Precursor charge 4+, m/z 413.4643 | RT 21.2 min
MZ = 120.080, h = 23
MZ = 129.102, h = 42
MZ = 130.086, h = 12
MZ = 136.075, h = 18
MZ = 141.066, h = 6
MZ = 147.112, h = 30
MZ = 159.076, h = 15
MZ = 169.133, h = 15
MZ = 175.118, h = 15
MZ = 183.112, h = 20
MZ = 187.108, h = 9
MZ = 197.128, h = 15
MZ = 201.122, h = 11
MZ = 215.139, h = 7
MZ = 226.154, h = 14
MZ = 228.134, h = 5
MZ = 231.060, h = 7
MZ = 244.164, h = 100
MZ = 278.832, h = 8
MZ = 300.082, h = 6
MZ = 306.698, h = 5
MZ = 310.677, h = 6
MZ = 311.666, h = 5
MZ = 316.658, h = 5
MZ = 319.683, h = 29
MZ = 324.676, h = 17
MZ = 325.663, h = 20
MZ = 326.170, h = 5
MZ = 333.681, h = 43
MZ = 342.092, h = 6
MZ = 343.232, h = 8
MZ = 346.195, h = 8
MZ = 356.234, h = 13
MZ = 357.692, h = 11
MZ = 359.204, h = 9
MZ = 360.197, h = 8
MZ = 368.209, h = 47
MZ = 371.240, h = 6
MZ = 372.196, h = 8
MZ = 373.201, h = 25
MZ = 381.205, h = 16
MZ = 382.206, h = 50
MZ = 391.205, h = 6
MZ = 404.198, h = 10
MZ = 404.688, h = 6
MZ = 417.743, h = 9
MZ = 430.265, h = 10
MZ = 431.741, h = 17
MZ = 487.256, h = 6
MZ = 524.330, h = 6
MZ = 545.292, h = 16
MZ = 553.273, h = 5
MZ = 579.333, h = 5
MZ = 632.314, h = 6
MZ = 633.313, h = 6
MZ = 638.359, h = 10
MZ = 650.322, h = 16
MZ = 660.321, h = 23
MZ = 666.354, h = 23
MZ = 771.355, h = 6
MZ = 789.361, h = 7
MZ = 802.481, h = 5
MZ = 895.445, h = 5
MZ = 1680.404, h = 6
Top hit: HKGETLPVEDDSVPK
How sure: very strong
Other contenders: none
PTMs: none; Elemental formula: C71H115N19O26; Calculated monoisotopic mass: 1649.8261 Da; Cleavages seen: 10 of 14; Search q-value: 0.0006; Protein match: Skp1-related protein (skr-7, G5EDY3); Residues: 84-98
Matched peaks:
m/z 129.10: y(1)-H2O
m/z 130.09: y(1)-NH3
m/z 147.11: y(1)
m/z 169.13: int PV-CO
m/z 187.11: int SV
m/z 197.13: int PV
m/z 215.14: int TL
m/z 226.15: y(2)-H2O
m/z 231.06: int DD
m/z 244.16: y(2)
m/z 324.68: b(6)-H2O^2+
m/z 326.17: int PVE
m/z 333.68: b(6)^2+
m/z 343.23: y(3)
m/z 373.20: b(7)-H2O^2+
m/z 382.21: b(7)^2+
m/z 430.27: y(4)
m/z 431.74: b(8)^2+
m/z 487.26: b(9)-H2O^2+
m/z 545.29: y(5)
m/z 553.27: b(5)
m/z 638.36: a(6)
m/z 660.32: y(6)
m/z 666.35: b(6)
m/z 771.36: y(7)-H2O
m/z 789.36: y(7)

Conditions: Sample: Caenorhabditis elegans. The sample: material: embryos; treatment: heat stress (26 °C); extract: GFP-Trap immunoprecipitation. The protease used was trypsin. These are HCD spectra acquired on Orbitrap Exploris 480.